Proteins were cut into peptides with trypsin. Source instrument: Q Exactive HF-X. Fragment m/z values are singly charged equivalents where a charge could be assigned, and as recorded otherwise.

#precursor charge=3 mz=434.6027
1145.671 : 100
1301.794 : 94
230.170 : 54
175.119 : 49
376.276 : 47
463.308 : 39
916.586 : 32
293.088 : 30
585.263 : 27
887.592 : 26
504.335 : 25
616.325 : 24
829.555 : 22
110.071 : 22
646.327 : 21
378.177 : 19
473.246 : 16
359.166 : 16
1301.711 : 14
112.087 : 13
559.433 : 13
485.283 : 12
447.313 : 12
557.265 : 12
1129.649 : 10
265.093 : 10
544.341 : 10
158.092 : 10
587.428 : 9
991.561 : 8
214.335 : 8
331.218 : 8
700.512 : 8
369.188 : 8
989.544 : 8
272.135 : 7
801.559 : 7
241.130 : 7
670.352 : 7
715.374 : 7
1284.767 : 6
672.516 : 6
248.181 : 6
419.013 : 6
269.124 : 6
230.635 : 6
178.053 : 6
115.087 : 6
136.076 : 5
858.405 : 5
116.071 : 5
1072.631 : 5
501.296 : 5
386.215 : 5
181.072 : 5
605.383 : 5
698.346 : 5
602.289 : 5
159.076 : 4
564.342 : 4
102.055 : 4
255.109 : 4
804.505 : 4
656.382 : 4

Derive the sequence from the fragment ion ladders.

The neutral mass of the precursor (m/z 434.6027, 3+) is 1300.786 Da.

y ladder, read from the C-terminal end, beginning with water plus a proton (19.018):
y1 175.119: +156.101 = R
y3 386.215: +211.096 = a gap, perhaps N + P
y4 473.246: +87.031 = S
y5 602.289: +129.043 = E
y6 715.374: +113.085 = L/I
Last y -> MH+ (whole peptide): 586.42 = K(+229.16) with the terminal +229.16

For the b series, read from the N-terminus and start from a proton (1.007):
b1 587.428: +586.421 = K(+229.16) with the terminal +229.16
b2 700.512: +113.084 = L/I
b3 829.555: +129.043 = E
b4 916.586: +87.031 = S
Last b -> MH+ - H2O (whole peptide): 367.20 = a gap, left open

Reading, N- to C-terminus: [+229.1629]-K[+229.1629]LES[gap 211.096]R (unresolved stretches are given as masses). L stands for leucine or isoleucine, which have the same mass.

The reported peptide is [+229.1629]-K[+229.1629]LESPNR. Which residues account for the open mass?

211.096 = PN (calculated 211.096)
Calculated mass 1300.787 Da; observed 1300.786 Da.

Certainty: 98%
Assigned peaks:
| m/z | ion |
|---|---|
| 1301.794 | precursor |
| 230.170 | tag ion |
| 175.119 | y_1 |
| 916.586 | b_4 |
| 585.263 | y_5-NH3 |
| 829.555 | b_3 |
| 473.246 | y_4 |
| 112.087 | Imm-R-NH3 |
| 559.433 | a_1 |
| 158.092 | y_1-NH3 |
| 587.428 | b_1 |
| 700.512 | b_2 |
| 369.188 | y_3-NH3 |
| 272.135 | y_2-NH3 |
| 801.559 | a_3 |
| 715.374 | y_6 |
| 672.516 | a_2 |
| 386.215 | y_3 |
| 698.346 | y_6-NH3 |
| 602.289 | y_5 |
| 564.342 | b_6++ |
| 102.055 | Imm-E |